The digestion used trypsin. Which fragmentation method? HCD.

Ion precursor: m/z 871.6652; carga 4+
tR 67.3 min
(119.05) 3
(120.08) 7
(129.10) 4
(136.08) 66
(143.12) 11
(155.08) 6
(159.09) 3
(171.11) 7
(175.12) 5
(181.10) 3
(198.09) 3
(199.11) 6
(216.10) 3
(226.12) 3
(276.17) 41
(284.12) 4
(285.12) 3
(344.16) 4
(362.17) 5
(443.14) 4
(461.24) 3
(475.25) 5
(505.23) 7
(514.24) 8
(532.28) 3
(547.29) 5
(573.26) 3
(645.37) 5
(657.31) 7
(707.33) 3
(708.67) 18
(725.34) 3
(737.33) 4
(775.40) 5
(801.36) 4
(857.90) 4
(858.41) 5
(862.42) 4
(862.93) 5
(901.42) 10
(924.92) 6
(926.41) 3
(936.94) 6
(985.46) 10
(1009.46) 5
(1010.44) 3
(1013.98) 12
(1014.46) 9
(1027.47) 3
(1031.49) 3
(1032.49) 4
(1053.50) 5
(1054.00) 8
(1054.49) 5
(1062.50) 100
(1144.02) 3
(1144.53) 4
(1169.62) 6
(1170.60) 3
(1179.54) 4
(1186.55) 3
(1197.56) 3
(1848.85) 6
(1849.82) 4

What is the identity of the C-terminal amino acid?
R, that is, arginine.

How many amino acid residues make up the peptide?
31 residues long.

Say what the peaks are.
{"y19^2": 1062.50, "imm. Y": 136.08, "y2": 276.17, "y19^3": 708.67, "y18^2": 1013.98, "a2": 143.12, "y15^2": 901.42, "y17^2": 985.46, "y19-NH3^2": 1054.00, "b2": 171.11, "imm. F": 120.08, "y17^3": 657.31, "internal-PG": 155.08, "internal-PT": 199.11, "y16^2": 936.94, "internal-PTY": 362.17, "internal-LPTY": 475.25, "y1": 175.12, "y4": 547.29, "b6": 645.37, "y19-H2O^2": 1053.50, "y6": 775.40, "internal-PTY-H2O": 344.16, "y12^2": 737.33, "y13^2": 801.36, "y14^2": 857.90, "internal-GPA": 226.12, "b11": 1197.56, "internal-PT-H2O": 181.10, "y10-H2O^2": 573.26, "internal-PTYLSY": 725.34, "b5": 532.28, "internal-NT": 216.10, "y20^2": 1144.02, "internal-NT-H2O": 198.09}

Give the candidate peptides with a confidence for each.
GLPTYLSYSNTYPGPASLQYFSGEDLDRDTR
Match probability: 0.99

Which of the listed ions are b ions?
b2, b5, b6 and b11.

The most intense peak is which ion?
The m/z 1062.50 peak is y19^2, meaning the last 19 residues (PGPASLQYFSGEDLDRDTR), charge 2+.

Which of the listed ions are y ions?
y1, y2, y4, y6, y12, y13, y14, y15, y16, y17, y18, y19 and y20.